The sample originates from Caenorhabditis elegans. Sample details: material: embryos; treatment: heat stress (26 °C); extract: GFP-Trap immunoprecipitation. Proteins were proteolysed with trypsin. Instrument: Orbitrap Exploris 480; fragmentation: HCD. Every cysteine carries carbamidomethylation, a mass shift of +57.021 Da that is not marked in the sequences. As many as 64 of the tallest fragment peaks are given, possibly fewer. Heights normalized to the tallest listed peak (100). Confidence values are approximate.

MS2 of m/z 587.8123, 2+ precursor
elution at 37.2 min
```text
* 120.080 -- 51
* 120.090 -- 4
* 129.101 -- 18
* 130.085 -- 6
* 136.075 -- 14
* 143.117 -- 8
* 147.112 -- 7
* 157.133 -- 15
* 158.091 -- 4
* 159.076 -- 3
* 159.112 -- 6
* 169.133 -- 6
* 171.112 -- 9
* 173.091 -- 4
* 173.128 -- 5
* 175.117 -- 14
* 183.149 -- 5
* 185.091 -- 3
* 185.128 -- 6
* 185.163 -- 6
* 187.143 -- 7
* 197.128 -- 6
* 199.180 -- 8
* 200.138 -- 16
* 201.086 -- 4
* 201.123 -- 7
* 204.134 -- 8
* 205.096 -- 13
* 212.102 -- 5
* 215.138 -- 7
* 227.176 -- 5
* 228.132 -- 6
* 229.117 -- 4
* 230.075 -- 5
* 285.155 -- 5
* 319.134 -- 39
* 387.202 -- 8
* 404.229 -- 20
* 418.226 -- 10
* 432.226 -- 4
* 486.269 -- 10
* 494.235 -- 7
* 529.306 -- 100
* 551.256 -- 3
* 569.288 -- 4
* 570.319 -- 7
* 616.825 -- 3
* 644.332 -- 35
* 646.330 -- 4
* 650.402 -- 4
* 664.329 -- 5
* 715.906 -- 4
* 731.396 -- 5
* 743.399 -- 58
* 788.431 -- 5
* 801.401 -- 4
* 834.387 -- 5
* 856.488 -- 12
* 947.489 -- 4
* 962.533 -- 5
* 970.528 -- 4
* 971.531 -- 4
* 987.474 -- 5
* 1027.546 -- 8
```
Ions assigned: 175.117 y1 +R, 529.306 y5, 644.332 y6 +D, 743.399 y7 +V, 856.488 y8 +I, 970.528 y9 +N, 1027.546 y10 +G, 205.096 b2 +FG, 319.134 b3 +N, 432.226 b4 +I, 158.091 y1-NH3, 404.229 a4, 159.076 int(TG), 169.133 int(PV-CO), 173.128 int(VT-CO), 197.128 int(PV), 200.138 int(NI-CO), 201.123 int(VT), 228.132 int(NI), 285.155 int(GNI), 120.080 immonium F, 971.531 y9 M+1
Best hit: FGNIVDPVTGR (very high)
Modifications: none; Monoisotopic mass: 1173.6142 Da; Bonds covered: 7 of 10; Protein: Small ribosomal subunit protein uS17m (mrps-17, Q11189)